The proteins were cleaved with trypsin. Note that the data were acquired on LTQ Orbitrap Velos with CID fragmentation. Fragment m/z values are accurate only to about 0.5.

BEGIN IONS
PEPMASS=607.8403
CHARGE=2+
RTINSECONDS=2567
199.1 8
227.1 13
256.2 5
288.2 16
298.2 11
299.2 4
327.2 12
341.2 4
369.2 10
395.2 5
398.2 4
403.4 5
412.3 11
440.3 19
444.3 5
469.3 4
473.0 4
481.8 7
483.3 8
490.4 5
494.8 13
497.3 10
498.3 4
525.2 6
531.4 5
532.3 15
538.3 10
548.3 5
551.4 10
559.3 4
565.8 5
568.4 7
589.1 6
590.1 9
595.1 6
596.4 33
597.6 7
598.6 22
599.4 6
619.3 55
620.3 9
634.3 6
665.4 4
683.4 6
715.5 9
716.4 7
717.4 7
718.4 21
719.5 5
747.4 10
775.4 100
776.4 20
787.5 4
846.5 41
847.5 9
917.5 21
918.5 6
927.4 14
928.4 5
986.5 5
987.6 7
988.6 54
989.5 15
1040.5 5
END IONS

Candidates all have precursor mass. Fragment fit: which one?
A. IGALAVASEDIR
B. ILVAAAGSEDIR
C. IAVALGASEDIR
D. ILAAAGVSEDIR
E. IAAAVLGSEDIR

Candidate D. Matched ions (b and y): 11 for A, 13 for B, 11 for C, 20 for D and 13 for E.

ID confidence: 0.99
Peak identities:
199.1  a2
227.1  b2
288.2  y2
298.2  b3
341.2  a4
369.2  b4
403.4  y3
412.3  a5
440.3  b5
469.3  a6
494.8  y10^2
497.3  b6
498.3  b6 13C
532.3  y4
551.4  y11^2
568.4  a7
596.4  b7
597.6  b7 13C
619.3  y5
620.3  y5 13C
665.4  b8-H2O
683.4  b8
718.4  y6
719.5  y6 13C
775.4  y7
776.4  y7 13C
846.5  y8
847.5  y8 13C
917.5  y9
918.5  y9 13C
927.4  b10
928.4  b10 13C
988.6  y10
989.5  y10 13C
1040.5  b11